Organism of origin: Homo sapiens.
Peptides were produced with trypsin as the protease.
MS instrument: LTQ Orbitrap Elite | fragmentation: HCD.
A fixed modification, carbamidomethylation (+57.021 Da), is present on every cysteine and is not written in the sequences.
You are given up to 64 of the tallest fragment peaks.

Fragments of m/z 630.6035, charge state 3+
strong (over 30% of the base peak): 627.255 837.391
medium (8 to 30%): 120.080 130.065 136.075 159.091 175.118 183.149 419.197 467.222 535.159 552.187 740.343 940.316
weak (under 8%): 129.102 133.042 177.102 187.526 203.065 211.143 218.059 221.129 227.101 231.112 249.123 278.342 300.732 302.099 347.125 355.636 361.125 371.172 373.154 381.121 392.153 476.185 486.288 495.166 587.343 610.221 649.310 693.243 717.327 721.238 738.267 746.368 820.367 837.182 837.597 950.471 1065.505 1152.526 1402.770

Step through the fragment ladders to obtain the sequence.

Since the precursor at m/z 630.6035 has charge 3+, its neutral mass is 1888.789 Da.

y series, read from the C-terminus, starting from water plus a proton (19.018):
y1 175.118: +156.100 = R
y3 467.222: +292.104 = perhaps E + Y (order unknown)
y4 627.255: +160.033 = C(+57.02)
y5 740.343: +113.088 = L/I
y6 837.391: +97.048 = P
y7 950.471: +113.080 = L/I
y8 1065.505: +115.034 = D
y9 1152.526: +87.021 = S
Final y -> MH+: 737.27 = a gap (residues unknown)

The b ions, taken from the N-terminus, build up from a proton (1.007):
b2 218.059: +217.052 = perhaps C(+57.02) + G (order unknown)
b3 381.121: +163.062 = Y
b4 495.166: +114.045 = N
b5 552.187: +57.021 = G
b6 738.267: +186.080 = W
b8 940.316: +202.049 = perhaps D + S (order unknown)

Reading, N- to C-terminus: <217.052>YNGWSDLPLC<292.104>R (unresolved stretches are given as masses). I and L are not distinguished.

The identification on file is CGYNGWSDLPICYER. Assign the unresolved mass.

217.052: C[Carbamidomethyl]G, 217.052 by calculation
292.104: YE, 292.106 by calculation
Total: 1888.787 Da calculated, 1888.789 Da from the precursor.

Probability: 99%
Assignments: a1+ 133.04; Imm-Y 136.08; Imm-W 159.09; y1+ 175.12; int(LP-CO) 183.15; int(SD) 203.07; int(LP) 211.14; b2+ 218.06; int(PIC) 371.17; b3+ 381.12; int(GYNG) 392.15; y6++ 419.20; y3+ 467.22; b4+ 495.17; b5-NH3+ 535.16; b5+ 552.19; y4-NH3+ 610.22; y4+ 627.26; b6-NH3+ 721.24; b6+ 738.27; y5+ 740.34; y6-NH3+ 820.37; y6+ 837.39; b8+ 940.32; y7+ 950.47; y8+ 1065.51; y9+ 1152.53